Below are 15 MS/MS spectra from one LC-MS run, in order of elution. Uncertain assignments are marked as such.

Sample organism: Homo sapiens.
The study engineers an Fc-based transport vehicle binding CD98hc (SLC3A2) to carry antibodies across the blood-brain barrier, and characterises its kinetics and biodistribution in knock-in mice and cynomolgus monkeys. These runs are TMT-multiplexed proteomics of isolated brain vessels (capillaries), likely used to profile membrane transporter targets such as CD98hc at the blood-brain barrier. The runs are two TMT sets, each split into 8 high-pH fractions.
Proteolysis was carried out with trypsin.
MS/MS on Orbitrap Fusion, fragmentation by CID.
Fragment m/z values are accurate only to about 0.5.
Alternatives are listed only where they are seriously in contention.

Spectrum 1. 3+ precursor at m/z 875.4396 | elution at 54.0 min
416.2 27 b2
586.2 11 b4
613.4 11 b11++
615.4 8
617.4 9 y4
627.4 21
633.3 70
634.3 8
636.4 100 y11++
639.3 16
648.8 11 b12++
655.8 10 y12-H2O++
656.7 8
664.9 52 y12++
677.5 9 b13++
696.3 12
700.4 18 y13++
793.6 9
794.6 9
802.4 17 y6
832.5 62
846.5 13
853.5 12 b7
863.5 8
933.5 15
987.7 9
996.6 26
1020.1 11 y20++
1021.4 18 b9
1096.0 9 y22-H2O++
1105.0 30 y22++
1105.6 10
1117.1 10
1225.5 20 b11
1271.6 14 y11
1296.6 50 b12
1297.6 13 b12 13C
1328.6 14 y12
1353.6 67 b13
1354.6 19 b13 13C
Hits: {"(tmt)-GEP(ox)GPP(ox)GPAGFAGP(ox)P(ox)GADGQP(ox)GAK(tmt)": 0.35, "other": 0.65}

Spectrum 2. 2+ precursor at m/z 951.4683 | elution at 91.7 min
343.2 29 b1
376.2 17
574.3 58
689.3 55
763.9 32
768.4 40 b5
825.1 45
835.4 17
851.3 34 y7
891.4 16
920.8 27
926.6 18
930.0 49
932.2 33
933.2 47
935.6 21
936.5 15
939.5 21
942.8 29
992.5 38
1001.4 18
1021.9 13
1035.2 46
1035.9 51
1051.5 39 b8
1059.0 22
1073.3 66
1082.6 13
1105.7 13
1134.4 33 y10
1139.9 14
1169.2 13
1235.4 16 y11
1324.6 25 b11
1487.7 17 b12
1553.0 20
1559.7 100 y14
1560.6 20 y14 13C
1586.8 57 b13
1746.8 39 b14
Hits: {"(tmt)-IPQVTPADSGEYVC(cam)H": 0.99}
Mods: a TMT 6/10/11-plex tag on the N-terminus and carbamidomethylation on C14

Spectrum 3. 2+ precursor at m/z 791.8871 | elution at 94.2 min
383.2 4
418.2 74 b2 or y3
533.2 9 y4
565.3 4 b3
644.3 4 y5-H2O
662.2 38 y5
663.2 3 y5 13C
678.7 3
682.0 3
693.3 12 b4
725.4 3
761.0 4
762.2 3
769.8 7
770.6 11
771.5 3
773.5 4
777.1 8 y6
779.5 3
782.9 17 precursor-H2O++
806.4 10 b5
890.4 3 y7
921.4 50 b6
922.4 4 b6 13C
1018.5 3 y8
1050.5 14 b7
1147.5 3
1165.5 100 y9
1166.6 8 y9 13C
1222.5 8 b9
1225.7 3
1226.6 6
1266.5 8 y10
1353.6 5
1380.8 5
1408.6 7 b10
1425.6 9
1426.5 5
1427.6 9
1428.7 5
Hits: {"(tmt)-STFQIDEDGWR": 0.99}
Mods: a TMT 6/10/11-plex tag on the N-terminus

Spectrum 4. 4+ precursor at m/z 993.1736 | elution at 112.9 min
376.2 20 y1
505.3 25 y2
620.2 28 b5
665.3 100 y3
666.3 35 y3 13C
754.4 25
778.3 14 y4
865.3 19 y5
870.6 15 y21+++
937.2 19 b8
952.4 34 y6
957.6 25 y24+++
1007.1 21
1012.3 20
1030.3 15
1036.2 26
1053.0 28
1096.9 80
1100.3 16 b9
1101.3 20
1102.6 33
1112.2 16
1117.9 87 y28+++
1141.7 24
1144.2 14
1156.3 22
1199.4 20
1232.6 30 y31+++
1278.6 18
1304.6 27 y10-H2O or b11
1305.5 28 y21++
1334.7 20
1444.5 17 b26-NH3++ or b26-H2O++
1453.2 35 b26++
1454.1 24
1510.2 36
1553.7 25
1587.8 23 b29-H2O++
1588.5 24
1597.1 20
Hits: {"C(cam)DLC(cam)APGYYGFGPTGC(cam)QAC(cam)QC(cam)SHEGALSSLC(cam)EK(tmt)": 0.90}
Mods: carbamidomethylation on C1, carbamidomethylation on C4, carbamidomethylation on C16, carbamidomethylation on C19, carbamidomethylation on C21, carbamidomethylation on C31 and a TMT 6/10/11-plex tag on K33

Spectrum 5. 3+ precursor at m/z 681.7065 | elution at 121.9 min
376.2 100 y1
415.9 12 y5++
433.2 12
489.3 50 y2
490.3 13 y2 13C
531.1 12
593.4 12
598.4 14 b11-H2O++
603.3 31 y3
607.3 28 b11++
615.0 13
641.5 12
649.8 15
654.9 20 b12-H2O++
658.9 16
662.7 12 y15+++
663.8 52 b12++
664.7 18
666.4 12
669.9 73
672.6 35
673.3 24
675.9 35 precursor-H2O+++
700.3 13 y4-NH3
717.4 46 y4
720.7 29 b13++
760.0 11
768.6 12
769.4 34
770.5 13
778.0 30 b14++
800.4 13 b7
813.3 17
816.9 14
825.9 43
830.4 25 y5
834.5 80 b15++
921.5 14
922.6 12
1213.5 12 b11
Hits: {"GRDTLQEANDILNNLK(tmt)": 0.90}
Mods: a TMT 6/10/11-plex tag on K16

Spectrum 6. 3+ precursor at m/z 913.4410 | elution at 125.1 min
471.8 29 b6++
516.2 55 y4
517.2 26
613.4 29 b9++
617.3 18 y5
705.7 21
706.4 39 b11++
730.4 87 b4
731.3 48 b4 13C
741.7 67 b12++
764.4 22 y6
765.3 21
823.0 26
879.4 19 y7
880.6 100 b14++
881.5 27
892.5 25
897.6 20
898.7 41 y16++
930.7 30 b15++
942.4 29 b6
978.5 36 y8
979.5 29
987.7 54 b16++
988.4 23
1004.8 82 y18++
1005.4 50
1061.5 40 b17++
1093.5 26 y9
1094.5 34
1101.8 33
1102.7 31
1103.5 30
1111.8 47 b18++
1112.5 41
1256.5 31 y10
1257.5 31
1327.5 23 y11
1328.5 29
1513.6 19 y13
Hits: {"(tmt)-VTYHPDGPEGQ(deam)AYDVDFTPPFR": 0.75, "(tmt)-VTYHPDGPEGQAYDVDFTPPFR isolated at M+1": 0.20}

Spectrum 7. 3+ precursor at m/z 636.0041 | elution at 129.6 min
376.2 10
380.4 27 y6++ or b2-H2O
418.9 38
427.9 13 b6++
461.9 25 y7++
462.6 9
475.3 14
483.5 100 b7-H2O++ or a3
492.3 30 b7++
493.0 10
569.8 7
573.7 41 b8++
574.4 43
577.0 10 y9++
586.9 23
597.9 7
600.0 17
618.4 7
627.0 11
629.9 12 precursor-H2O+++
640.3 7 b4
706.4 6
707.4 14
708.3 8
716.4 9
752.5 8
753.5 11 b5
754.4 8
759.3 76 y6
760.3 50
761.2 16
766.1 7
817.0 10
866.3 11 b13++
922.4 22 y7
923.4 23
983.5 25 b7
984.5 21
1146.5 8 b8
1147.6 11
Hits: {"(tmt)-APLEITEYPC(cam)VEVR isolated at M+1": 0.80, "other": 0.20}

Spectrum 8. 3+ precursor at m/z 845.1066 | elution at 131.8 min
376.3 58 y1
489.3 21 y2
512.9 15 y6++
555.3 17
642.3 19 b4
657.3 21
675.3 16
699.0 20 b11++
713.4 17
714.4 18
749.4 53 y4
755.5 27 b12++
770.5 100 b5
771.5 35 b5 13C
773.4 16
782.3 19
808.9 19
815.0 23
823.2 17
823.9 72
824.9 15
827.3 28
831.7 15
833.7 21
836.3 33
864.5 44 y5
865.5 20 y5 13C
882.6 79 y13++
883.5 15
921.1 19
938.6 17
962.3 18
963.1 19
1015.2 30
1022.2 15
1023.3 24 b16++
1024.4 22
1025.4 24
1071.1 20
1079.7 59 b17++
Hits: {"(tmt)-GLELQPQDNN(deam)GLC(cam)DPYIK(tmt)": 0.65, "(tmt)-GLELQPQDN(deam)NGLC(cam)DPYIK(tmt)": 0.15, "other": 0.20}

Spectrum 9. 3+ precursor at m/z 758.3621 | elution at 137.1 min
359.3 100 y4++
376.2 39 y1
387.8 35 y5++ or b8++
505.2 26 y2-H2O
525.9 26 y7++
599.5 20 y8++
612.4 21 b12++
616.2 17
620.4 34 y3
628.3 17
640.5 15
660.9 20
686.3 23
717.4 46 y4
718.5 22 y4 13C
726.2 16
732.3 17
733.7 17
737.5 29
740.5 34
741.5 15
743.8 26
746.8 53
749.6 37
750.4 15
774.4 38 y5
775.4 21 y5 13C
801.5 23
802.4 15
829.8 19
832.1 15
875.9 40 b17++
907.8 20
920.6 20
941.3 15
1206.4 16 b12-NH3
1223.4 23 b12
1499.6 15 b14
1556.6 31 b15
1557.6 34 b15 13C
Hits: {"LATGSDDNC(cam)AAFFEGPPFK(tmt)": 0.90}
Mods: carbamidomethylation on C9 and a TMT 6/10/11-plex tag on K19

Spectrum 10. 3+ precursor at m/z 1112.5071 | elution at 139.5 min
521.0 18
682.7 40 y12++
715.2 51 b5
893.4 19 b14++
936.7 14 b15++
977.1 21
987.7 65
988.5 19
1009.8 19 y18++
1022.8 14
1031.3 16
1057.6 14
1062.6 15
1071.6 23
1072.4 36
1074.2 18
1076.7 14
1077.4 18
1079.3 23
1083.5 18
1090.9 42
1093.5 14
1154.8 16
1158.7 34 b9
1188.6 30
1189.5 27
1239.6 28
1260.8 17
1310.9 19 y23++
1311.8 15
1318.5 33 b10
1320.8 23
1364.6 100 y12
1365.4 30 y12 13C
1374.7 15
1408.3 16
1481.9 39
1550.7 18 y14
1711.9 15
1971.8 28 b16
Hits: {"(tmt)-DDPSAPC(cam)VSC(cam)PC(cam)PLSVPSNN(deam)FAEGC(cam)VLR": 0.30, "(tmt)-DDPSAPC(cam)VSC(cam)PC(cam)PLSVPSN(deam)NFAEGC(cam)VLR": 0.25, "other": 0.45}

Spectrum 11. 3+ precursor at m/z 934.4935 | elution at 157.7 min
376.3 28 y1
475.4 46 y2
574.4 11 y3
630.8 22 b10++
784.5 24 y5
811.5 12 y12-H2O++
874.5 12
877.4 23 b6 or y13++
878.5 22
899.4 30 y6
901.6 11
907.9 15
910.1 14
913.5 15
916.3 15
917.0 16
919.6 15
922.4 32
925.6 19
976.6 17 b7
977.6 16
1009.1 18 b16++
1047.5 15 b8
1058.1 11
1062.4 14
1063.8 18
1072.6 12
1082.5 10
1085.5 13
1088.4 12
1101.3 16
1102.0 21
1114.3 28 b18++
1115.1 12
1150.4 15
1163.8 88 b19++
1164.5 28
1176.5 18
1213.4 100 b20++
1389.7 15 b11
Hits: {"(tmt)-EGNYAIVANVESM(ox)DYDPLVVK(tmt) isolated at M+1": 0.98}
Mods: a TMT 6/10/11-plex tag on the N-terminus, oxidation on M13 and a TMT 6/10/11-plex tag on K21

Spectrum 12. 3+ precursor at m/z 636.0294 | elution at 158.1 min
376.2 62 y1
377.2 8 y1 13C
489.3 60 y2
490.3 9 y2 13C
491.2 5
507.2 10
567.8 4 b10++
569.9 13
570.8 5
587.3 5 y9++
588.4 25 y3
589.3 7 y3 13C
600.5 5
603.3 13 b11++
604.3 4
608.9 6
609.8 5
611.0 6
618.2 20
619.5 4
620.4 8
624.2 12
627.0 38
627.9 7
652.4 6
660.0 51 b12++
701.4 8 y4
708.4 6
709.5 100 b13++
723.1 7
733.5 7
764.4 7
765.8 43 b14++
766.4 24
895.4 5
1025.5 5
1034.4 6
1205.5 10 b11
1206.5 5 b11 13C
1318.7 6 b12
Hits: {"YEILQSVDDAAIVIK(tmt)": 0.90}
Mods: a TMT 6/10/11-plex tag on K15

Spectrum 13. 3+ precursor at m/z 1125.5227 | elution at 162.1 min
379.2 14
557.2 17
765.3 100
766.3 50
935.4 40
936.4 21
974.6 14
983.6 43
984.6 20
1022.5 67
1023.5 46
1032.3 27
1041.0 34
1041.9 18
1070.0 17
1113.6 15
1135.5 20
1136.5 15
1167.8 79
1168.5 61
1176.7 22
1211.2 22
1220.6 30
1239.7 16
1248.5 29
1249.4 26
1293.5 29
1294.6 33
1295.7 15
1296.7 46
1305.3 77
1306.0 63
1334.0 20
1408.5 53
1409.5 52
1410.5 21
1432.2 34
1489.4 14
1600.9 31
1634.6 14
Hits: no confident match

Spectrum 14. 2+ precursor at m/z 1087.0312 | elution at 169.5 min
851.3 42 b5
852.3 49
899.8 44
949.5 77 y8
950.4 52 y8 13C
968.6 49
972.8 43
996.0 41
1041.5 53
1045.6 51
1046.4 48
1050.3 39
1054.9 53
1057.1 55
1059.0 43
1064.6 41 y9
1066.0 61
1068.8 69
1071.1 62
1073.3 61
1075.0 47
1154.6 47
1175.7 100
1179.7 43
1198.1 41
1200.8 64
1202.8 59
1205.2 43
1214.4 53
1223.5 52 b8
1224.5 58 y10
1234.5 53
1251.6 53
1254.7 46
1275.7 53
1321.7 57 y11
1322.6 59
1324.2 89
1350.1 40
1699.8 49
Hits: {"(tmt)-EDETFPC(cam)DLIFLSSNR isolated at M+1": 0.45, "other": 0.55}

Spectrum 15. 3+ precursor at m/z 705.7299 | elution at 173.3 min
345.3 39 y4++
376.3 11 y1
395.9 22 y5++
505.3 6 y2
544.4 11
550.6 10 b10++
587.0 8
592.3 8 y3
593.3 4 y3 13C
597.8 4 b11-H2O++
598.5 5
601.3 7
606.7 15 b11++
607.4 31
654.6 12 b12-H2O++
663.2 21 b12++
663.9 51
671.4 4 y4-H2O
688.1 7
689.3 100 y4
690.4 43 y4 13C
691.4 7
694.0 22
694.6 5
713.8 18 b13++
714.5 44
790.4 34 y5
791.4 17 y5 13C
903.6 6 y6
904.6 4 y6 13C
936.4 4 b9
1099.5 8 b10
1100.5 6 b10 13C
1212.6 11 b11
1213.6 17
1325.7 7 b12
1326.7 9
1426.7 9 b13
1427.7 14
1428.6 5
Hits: {"EPLPSLEAVYLITPSEK(tmt)": 0.98}
Mods: a TMT 6/10/11-plex tag on K17